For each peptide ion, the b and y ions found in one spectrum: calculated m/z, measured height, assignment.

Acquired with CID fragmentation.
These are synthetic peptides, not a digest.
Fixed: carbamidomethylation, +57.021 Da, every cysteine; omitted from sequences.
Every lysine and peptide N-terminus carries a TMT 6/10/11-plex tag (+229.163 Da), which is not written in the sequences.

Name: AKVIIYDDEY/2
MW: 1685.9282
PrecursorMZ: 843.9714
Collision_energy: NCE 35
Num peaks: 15
301.207 1 b1
492.355 25 b5++
573.886 13 b6++
631.400 64 b7++
658.465 6 b2
688.913 100 b8++
704.241 2 y5
753.434 71 b9++
757.534 7 b3
817.325 3 y6
870.618 10 b4
983.702 10 b5
1146.765 3 b6
1261.792 1 b7
1386.735 2 y9

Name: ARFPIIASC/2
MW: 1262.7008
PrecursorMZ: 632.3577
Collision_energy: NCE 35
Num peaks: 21
179.048 5 y1
266.081 26 y2
301.207 17 b1
337.118 8 y3
351.218 6 b4++
407.760 26 b5++
450.202 23 y4
457.308 18 b2
464.303 61 b6++
482.258 5 y8++
499.821 58 b7++
543.337 100 b8++
563.286 5 y5
604.377 28 b3
660.339 7 y6
807.407 7 y7
814.514 28 b5
927.598 42 b6
963.508 5 y8
998.635 48 b7
1085.667 21 b8

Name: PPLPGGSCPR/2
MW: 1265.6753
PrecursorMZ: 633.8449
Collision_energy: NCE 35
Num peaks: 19
272.172 8 y2
288.632 2 y5++
327.223 3 b1
365.669 2 y7++
422.211 2 y8++
424.276 4 b2
432.202 5 y3
470.737 3 y9++
519.234 22 y4
537.360 91 b3
576.256 10 y5
691.434 7 b5
730.330 100 y7
748.456 9 b6
835.488 18 b7
843.414 10 y8
940.467 94 y9
995.518 45 b8
1092.571 12 b9